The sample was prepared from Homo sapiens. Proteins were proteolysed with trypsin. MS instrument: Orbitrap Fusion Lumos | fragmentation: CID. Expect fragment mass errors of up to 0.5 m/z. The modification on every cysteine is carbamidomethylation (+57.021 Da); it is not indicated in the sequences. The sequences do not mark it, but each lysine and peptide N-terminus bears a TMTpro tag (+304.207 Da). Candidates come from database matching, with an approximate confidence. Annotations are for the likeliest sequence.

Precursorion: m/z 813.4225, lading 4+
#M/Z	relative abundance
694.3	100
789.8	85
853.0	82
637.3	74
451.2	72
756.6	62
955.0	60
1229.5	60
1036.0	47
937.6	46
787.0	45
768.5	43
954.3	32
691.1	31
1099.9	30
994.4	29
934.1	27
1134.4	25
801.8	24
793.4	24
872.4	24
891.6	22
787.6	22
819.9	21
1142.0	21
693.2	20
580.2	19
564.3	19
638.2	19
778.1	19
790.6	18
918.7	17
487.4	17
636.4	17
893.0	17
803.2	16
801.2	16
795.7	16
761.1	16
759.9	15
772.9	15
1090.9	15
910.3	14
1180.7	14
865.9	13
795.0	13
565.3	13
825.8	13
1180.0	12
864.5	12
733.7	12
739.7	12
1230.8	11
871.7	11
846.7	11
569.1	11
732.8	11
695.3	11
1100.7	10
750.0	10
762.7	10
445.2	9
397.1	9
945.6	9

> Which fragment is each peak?
y1 +K (451.2), y2 +E (580.2), y3 +G (637.3), y4 +G (694.3), y5 +V (793.4), y8 +QCV (1180.7), y12++ (801.2), y16++ (994.4), b5++ (445.2), b10++ (732.8), b11++ +A (768.5), b12++ +D (825.8), b15++ +DAA (954.3), b16++ +Y (1036.0), b17++ +Q (1099.9), b18++ +C (1180.0), b19++ +V (1229.5), y3 13C (638.2), y4 13C (695.3)

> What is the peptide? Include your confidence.
RTLTISQCSLADDAAYQCVVGGEK 0.99

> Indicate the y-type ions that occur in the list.
y1, y2, y3, y4, y5, y8, y12 and y16.

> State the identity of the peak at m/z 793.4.
The peak at m/z 793.4 is the ion y5, which here means the last 5 residues (VGGEK), charge 1+.

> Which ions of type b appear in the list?
b5, b10, b11, b12, b15, b16, b17, b18 and b19.

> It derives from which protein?
Myosin-binding protein C, cardiac-type (MYBPC3, Q14896), residues 419 to 442.